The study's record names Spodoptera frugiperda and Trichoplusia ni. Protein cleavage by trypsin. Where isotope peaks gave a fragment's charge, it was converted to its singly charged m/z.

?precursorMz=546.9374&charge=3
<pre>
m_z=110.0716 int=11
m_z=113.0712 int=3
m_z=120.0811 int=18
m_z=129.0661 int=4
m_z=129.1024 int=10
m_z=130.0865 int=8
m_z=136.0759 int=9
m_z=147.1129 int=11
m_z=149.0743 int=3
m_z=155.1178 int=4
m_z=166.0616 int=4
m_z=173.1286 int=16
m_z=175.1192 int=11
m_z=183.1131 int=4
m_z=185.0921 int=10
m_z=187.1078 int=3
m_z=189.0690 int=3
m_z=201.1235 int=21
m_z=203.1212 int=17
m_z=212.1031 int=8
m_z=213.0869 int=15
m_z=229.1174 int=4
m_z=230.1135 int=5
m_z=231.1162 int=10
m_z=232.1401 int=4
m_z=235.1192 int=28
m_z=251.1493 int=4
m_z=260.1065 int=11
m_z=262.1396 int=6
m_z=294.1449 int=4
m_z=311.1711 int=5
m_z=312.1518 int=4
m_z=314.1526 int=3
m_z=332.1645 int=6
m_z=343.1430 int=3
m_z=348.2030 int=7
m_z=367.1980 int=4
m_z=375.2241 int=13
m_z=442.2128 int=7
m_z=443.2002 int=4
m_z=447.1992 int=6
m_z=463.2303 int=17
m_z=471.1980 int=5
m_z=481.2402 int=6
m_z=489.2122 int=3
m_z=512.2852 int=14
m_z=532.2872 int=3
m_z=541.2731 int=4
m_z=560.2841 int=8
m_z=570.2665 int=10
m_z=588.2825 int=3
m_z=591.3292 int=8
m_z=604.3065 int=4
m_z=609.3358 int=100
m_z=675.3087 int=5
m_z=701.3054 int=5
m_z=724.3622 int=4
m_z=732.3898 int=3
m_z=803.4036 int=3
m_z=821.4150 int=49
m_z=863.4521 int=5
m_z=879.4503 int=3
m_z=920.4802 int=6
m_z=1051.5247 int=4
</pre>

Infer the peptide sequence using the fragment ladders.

The 3+ precursor at m/z 546.9374 corresponds to a neutral mass of 1637.790 Da.

y ladder, starting at 19.018 for water plus a proton, read from the C-terminus:
y1 147.1129: +128.0951 = K
y2 262.1396: +115.0267 = D
y3 375.2241: +113.0845 = L/I
y4 512.2852: +137.0611 = H
y5 609.3358: +97.0506 = P
y6 724.3622: +115.0264 = D
y7 821.4150: +97.0528 = P
y8 920.4802: +99.0652 = V
y9 1051.5247: +131.0445 = M
Delta (MH+ - last y): 587.27 = a gap of unknown composition

The b ladder begins at 1.007 (a proton) and is read from the N-terminus:
b? 129.0661: +128.0588 = a gap consistent with Q, or A + G
b? 260.1065: +131.0404 = M
b? 489.2122: +229.1057 = a gap consistent with Q + T
b? 588.2825: +99.0703 = V

Together the steps give [gap 128.0588]M[gap 229.1057]VMVPDPHLDK, with each open stretch written as its mass. Mass does not tell L from I, so L stands for either.

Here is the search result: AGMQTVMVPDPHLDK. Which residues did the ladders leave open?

AG accounts for the 128.0588 gap (calc. 128.059).
QT accounts for the 229.1057 gap (calc. 229.106).
Whole peptide: calculated 1637.791 Da, measured 1637.790.

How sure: 99%
Marked peaks: 110.07 (imm H), 129.07 (b2), 129.10 (y1-H2O), 130.09 (y1-NH3), 147.11 (y1), 173.13 (internal TV-CO), 183.11 (internal TV-H2O), 185.09 (internal PD-CO), 189.07 (internal GM), 201.12 (internal TV), 203.12 (internal VM-CO), 212.10 (internal QT-H2O), 213.09 (internal PD), 229.12 (internal LD), 230.11 (internal QT), 231.12 (internal VM), 235.12 (internal PH), 251.15 (internal HL), 260.11 (b3), 262.14 (y2), 314.15 (internal TVM-H2O), 332.16 (internal TVM), 348.20 (internal PHL), 375.22 (y3), 447.20 (internal PDPH), 463.23 (internal DPHL), 471.20 (b5-H2O), 489.21 (b5), 512.29 (y4), 560.28 (a6), 570.27 (b6-H2O), 588.28 (b6), 591.33 (y5-H2O), 609.34 (y5), 675.31 (internal PDPHLD), 701.31 (b7-H2O), 724.36 (y6), 803.40 (y7-H2O), 821.42 (y7), 920.48 (y8), 1051.52 (y9)